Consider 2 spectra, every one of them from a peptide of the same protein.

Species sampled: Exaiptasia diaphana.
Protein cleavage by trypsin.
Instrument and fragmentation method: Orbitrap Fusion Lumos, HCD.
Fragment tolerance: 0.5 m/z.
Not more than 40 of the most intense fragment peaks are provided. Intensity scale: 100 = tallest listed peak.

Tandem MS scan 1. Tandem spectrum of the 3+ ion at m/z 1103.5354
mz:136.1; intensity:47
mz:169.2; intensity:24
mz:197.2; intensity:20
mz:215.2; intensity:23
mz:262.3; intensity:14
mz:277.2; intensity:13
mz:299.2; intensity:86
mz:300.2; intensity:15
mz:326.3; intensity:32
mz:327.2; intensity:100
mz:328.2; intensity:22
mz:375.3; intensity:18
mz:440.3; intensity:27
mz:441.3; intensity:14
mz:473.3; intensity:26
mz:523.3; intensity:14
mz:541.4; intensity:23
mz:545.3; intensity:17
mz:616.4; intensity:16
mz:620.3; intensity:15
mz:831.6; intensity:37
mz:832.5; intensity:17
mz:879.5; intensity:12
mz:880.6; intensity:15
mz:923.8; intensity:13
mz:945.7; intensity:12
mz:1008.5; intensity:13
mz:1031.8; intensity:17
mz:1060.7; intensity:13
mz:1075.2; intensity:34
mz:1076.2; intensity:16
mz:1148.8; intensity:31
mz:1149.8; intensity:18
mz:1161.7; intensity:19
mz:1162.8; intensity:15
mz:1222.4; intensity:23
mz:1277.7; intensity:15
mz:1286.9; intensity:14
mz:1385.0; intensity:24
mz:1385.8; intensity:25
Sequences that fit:
#1 YYLTPVEFFSGDEVGADAADTTKNTAGILDK (confident, 99%)
Identified fragments: y2 (262.3), y3 (375.3), y5 (545.3), y6 (616.4), y10 (1060.7), y11 (1161.7), y19^2+ (945.7), y21^2+ (1031.8), y22^2+ (1075.2), y23^2+ (1148.8), y24^2+ (1222.4), y25^2+ (1286.9), y27^2+ (1385.0), y27^3+ (923.8), b2 (327.2), b3 (440.3), b4 (541.4), y25-H2O^2+ (1277.7), b4-H2O (523.3), b5-H2O (620.3), b16-H2O^2+ (879.5), a2 (299.2), y8 or y17^2+ (831.6), immonium Y (136.1), y11 isotope (1162.8)

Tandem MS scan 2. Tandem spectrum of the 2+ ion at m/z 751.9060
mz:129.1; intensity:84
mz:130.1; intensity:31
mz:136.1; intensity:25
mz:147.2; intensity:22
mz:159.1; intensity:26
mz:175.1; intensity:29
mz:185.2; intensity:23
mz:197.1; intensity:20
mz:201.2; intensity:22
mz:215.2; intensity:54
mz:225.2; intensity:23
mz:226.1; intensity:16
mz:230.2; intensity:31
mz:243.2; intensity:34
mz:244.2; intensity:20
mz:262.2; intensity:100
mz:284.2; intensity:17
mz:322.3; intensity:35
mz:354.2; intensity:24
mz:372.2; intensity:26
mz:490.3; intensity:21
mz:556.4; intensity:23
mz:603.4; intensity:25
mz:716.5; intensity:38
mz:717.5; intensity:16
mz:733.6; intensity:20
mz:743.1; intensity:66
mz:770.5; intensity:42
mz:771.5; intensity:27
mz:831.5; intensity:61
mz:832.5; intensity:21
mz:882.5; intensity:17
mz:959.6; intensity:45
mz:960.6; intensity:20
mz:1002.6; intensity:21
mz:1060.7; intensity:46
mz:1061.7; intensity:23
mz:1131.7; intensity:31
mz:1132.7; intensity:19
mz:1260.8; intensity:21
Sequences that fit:
#1 ELEATKDLILDSR (confident, 99%)
Identified fragments: y1 (175.1), y2 (262.2), y4 (490.3), y5 (603.4), y6 (716.5), y7 (831.5), y8 (959.6), y9 (1060.7), y10 (1131.7), y11 (1260.8), b2 (243.2), b3 (372.2), b2-H2O (225.2), b3-H2O (354.2), b8-H2O (882.5), a2 (215.2), parent-H2O^2+ (743.1), y6 isotope (717.5), y7 isotope (832.5), y8 isotope (960.6), y9 isotope (1061.7), y10 isotope (1132.7)

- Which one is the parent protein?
  Uncharacterized protein (A0A913X4C4).

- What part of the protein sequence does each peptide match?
  YYLTPVEFFSGDEVGADAADTTKNTAGILDK (505-535), ELEATKDLILDSR (579-591).

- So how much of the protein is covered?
  Covered: 44 of 704 residues = 6%.